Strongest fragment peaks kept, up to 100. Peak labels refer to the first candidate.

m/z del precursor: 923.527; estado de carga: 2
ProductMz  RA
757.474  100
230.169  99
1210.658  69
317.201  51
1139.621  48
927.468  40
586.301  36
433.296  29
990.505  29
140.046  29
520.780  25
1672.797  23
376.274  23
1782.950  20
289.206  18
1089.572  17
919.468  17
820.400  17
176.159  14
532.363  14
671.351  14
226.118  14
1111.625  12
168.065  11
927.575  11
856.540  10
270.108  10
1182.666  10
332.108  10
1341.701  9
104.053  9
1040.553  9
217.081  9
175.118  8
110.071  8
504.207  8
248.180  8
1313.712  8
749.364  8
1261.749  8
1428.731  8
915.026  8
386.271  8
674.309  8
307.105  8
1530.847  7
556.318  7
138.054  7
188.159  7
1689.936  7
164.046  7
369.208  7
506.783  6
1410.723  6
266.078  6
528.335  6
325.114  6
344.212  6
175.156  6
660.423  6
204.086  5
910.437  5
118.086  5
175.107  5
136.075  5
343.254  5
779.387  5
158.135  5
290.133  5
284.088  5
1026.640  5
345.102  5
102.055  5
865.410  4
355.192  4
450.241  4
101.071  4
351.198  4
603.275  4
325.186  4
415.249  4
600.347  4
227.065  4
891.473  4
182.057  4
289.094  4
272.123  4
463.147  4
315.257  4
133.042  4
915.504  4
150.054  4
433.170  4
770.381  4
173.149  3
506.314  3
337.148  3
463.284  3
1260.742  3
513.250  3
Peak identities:
757.474 y5
230.169 tag ion
317.201 b1
586.301 b4
433.296 y2
990.505 b8
376.274 y1
289.206 a1
1089.572 b9
919.468 b7
820.400 b6
532.363 y3
927.575 y7
856.540 y6
270.108 internal PGD
504.207 internal PGDYA
749.364 b5
660.423 y4
136.075 immonium Y
1026.640 y8
101.071 immonium Q
603.275 internal PGDYAV
325.186 internal VPQ
891.473 a7
433.170 internal PGDY
1260.742 y10
Candidate: [TMT6plex]-SPGDYAVAVPQVGK[TMT6plex]
Certainty: confident
Runners-up: none found
Mods: a TMT 6/10/11-plex tag on the N-terminus and a TMT 6/10/11-plex tag on K14 | Calculated mass: 1845.0402 Da | Backbone bonds with an ion: 11 of 13 | From protein: Lysozyme (NEMVEDRAFT_v1g242590, A7S3F3) | Neutral mass: 1845.039 Da

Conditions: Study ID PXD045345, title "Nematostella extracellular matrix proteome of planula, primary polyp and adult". This sample is of Nematostella vectensis origin. The sample: material: decellularized mesoglea (extracellular matrix). The sample was digested using trypsin. Which instrument? Q Exactive.